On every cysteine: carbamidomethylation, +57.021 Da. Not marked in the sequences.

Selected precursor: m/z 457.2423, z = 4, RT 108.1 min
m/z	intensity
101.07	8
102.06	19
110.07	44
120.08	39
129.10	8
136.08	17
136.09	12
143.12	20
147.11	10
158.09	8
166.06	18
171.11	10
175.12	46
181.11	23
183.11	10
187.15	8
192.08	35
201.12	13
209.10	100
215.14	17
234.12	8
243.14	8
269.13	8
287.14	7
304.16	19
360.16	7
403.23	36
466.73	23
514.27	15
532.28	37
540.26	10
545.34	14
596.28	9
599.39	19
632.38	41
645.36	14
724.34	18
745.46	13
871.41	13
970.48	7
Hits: {"NFNPMLLLHGEHYLK": "45%"}
Identified fragments: 102.06 is immonium E, 110.07 is immonium H, 120.08 is immonium F, 129.10 is y1-H2O, 136.08 is immonium Y, 147.11 is y1, 234.12 is a2, 532.28 is b9-NH3++

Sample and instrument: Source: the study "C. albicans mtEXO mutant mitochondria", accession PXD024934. The material is from Candida albicans. The sample: material: isolated mitochondria; extract: FASP trypsin digest. Proteins were cut into peptides with trypsin. The spectra come from LTQ Orbitrap Elite, and fragmentation was by HCD.